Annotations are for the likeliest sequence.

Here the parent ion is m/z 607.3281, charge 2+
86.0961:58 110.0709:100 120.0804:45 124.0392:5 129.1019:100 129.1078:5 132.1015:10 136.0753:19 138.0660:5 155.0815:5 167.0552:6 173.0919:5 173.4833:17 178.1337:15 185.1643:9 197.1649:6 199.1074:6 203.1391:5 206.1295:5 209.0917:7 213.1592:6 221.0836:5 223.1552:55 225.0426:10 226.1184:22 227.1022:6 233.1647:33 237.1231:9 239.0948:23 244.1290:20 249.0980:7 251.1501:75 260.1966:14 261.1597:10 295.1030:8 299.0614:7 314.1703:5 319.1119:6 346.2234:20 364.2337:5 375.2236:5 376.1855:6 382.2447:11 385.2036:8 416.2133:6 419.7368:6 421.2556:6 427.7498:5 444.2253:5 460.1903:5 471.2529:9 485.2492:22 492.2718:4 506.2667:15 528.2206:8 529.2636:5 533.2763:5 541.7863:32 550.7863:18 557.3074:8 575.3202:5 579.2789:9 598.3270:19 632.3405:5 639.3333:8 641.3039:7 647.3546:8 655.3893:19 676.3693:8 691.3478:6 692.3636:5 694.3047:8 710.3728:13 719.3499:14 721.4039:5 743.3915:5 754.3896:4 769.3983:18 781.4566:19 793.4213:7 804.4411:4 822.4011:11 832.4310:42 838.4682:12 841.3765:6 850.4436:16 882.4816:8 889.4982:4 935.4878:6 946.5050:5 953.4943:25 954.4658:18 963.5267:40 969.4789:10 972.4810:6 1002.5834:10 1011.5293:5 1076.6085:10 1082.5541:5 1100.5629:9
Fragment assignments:
132.1015  y1
260.1966  y2
375.2236  y3
639.3333  y5
710.3728  y6
838.4682  y7
419.7368  y7++
953.4943  y8
1100.5629  y9
550.7863  y9++
261.1597  b2
376.1855  b3
575.3202  b5
676.3693  b6
954.4658  b8
1082.5541  b9
541.7863  b9++
692.3636  y6-H2O
935.4878  y8-H2O
557.3074  b5-H2O
822.4011  b7-NH3
233.1647  a2
598.3270  precursor-H2O++
416.2133  int DKAT
86.0961  immonium L/I
120.0804  immonium F
136.0753  immonium Y
Match: LFDKATYDKL
Estimated confidence: confident
Modified residues: none
Share of listed intensity explained: 29%
Bonds covered: 9 of 9
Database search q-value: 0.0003
Protein's organism: Homo sapiens
Stretches of unproven order: none

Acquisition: Origin (species): Homo sapiens. The sample: run type: fraction series; strain: SK-N-MC expressing HLA-A*02:01; material: cells; health: Ewing sarcoma; treatment: interferon gamma; dose: 100 IU/mL; time: 24 h; extract: HLA class I peptides (bb7.2 immunoprecipitation); fraction: 2. No protease was added before measurement. Fragmentation by HCD; spectra measured on Orbitrap Fusion.